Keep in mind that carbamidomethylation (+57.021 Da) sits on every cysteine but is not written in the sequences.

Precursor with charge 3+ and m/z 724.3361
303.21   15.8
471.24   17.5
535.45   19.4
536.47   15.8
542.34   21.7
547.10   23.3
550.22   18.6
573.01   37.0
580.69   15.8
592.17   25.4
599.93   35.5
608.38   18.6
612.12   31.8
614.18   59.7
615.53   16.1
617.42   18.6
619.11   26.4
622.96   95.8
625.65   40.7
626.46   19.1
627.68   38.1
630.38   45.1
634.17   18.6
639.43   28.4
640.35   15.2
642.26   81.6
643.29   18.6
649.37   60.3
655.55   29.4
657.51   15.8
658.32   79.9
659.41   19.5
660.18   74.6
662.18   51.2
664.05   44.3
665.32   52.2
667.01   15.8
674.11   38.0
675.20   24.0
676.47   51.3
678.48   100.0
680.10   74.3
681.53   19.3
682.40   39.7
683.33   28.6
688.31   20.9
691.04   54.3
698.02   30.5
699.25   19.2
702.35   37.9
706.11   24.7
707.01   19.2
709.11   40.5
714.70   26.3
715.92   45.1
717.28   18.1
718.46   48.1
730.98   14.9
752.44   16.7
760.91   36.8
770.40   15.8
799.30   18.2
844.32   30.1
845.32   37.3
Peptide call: RGHTASESDEQQWPEEKR via the M+1 peak - 55%
Identified fragments: {"y5": 658.32, "b12 2+": 664.05, "b11 2+": 599.93, "y6": 844.32, "y5 13C": 659.41, "b9 2+": 471.24, "y9 2+": 615.53, "y2": 303.21}

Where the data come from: Proteolysis: trypsin. Ions fragmented via HCD. Low-resolution MS/MS; allow 0.5 m/z on fragment masses.